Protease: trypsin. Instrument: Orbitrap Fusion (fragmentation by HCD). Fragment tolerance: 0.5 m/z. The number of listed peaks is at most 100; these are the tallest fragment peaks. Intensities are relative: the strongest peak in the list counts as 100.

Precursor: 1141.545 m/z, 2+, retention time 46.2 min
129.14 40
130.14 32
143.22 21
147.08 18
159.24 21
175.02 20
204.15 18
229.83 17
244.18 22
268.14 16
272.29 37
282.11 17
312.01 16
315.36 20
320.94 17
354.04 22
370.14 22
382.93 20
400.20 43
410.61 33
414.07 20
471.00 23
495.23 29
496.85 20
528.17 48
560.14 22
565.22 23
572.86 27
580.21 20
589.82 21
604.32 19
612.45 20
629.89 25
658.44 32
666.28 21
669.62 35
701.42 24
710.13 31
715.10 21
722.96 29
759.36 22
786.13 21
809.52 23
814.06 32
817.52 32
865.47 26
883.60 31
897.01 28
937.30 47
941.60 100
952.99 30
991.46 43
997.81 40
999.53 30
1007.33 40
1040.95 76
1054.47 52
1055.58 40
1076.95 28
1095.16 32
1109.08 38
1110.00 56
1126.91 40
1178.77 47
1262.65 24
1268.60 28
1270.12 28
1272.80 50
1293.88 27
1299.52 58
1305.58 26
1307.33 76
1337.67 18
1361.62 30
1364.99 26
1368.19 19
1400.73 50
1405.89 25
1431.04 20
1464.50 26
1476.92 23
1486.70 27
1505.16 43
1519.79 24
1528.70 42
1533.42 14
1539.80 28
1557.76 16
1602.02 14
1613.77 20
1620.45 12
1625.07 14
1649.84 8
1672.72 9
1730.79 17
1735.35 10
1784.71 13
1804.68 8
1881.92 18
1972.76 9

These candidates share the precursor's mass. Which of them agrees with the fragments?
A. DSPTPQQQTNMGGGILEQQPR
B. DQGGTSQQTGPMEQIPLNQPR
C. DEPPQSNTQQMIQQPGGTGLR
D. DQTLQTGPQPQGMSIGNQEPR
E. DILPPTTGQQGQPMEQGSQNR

Chosen: A (DSPTPQQQTNMGGGILEQQPR). How many b and y ions match? 14 for A, 5 for B, 3 for C, 4 for D and 2 for E.

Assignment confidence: high, 99%
Peak annotations: 272.29 y2; 400.20 y3; 528.17 y4; 883.60 y7; 1054.47 y10; 1299.52 y12; 1400.73 y13; 1528.70 y14; 1784.71 y16; 1881.92 y17; 941.60 y17^2+; 1040.95 y19^2+; 282.11 b3-H2O; 1268.60 b12-NH3; 175.02 y1 or a2; 865.47 b8-NH3 or y7-H2O; 1055.58 y10 M+1